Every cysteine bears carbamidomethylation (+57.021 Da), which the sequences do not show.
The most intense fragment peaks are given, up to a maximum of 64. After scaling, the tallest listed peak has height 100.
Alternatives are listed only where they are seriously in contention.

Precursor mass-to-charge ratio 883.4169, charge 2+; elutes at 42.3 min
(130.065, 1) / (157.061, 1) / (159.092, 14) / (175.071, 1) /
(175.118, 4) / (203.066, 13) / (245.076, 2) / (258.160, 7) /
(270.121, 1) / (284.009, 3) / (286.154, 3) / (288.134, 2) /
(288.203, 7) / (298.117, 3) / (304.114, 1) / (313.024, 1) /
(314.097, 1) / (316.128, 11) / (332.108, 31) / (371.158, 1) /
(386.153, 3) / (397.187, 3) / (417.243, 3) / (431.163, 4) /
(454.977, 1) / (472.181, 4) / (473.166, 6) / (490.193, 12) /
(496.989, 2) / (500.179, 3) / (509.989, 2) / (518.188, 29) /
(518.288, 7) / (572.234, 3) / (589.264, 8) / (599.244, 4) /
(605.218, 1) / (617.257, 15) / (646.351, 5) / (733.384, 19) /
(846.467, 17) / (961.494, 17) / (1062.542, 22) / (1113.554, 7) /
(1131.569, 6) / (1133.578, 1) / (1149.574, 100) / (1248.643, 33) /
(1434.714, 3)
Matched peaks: y10 = 1149.574, y11 = 1248.643, b3 = 332.108, b4 = 518.188, y9 = 1062.542, y6 = 733.384, y7 = 846.467, y8 = 961.494, b5 = 617.257, immonium W = 159.092, b2 = 203.066, a4 = 490.193, int EW = 316.128, a5 = 589.264, y4 = 518.288, int WV-28 = 258.160, y2 = 288.203, y10-18 = 1131.569, y5 = 646.351, b5-18 = 599.244, y1 = 175.118, int WV = 286.154, b4-18 = 500.179, int EW-18 = 298.117, y3 = 417.243, y12 = 1434.714, int DE = 245.076, int EW-28 = 288.134, a3 = 304.114, b3-18 = 314.097, a2 = 175.071
Peptide: SDEWVSTDLSQTELR
Certainty: 99%
Modified residues: none
Chemical formula: C74H116N20O30
Monoisotopic mass: 1764.8166 Da
Precursor error: +1.5 ppm
Explained intensity: 90%
Protein's organism: Homo sapiens
Precursor neutral mass: 1764.819 Da
Order taken from the database: S1-D2

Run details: Sample source (organism): Homo sapiens. Proteins were digested with trypsin. The peptide ions were fragmented by HCD.